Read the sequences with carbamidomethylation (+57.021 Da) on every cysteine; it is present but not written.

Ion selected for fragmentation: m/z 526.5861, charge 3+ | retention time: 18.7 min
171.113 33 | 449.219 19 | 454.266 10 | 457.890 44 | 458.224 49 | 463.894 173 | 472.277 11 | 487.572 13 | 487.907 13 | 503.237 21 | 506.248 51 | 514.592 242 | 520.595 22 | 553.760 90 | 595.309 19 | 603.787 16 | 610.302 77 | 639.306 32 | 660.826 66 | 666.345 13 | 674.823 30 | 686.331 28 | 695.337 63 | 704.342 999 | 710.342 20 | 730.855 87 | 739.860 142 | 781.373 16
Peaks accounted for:
y(11)++	603.787
y(12)++	639.306
y(13)++	674.823
y(7)-NH3	704.342
y(14)++	710.342
Proposed sequence: TGAAASNHFEGGGFVR [fairly high]
Mods: none
Calculated mass: 1576.7383 Da
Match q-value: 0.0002
Observed mass: 1576.736 Da
Order not fixed by the main ion series: T1-G2, S6-R16

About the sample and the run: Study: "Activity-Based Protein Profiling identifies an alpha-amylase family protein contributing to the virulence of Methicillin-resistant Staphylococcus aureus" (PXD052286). The sample was obtained from Staphylococcus aureus. Live cells labelled with biotinylated probes (2 µM) or DMSO, lysed in RIPA, streptavidin enrichment, on-bead trypsin digestion, C18 cleanup; nanoLC C18 60 min gradient, Orbitrap Exploris 480 DDA Top20; Proteome Discoverer 2.5. The sample: strain: USA300 JE2; material: cells; medium: tryptic soy agar with 100 mM MgCl2; time: 24 h growth; extract: streptavidin enrichment of probe-labelled proteins. Cleavage enzyme: trypsin. Fragmentation mode: CID.